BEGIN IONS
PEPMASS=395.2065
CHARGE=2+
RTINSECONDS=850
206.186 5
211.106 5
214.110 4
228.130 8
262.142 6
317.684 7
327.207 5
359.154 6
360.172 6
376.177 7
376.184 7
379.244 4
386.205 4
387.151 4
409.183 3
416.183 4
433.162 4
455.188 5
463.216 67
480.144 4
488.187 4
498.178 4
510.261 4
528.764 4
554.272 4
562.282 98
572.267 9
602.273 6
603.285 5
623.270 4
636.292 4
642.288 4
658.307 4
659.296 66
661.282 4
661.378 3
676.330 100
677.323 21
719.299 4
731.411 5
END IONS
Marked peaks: y2 at 262.142, y3 at 376.184, y4 at 463.216, y5 at 562.282, y6 at 676.330, b2 at 228.130, b3 at 327.207, y3-17 at 359.154, y6-18 at 658.307, y6-17 at 659.296, b2-17 at 211.106, b5-18 at 510.261, p-18^2 at 386.205, internal-VSND at 416.183
Likeliest peptide: LNVSNDK [confident, 99%]
Mods: none
Elemental formula: C32H56N10O13
Error: -5.5 ppm
Share of listed intensity explained: 74%
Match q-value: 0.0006
Order taken from the database: D6-K7

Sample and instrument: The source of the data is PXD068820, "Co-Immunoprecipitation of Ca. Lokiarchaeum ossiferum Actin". Material from Candidatus Lokiarchaeum ossiferum was analysed. Recorded for this sample: material: formaldehyde-crosslinked cell lysate; treatment: anti-Lokiactin antibody pull-down; extract: immunoprecipitation, on-bead digest. Digestion: trypsin. MS/MS acquired on timsTOF HT.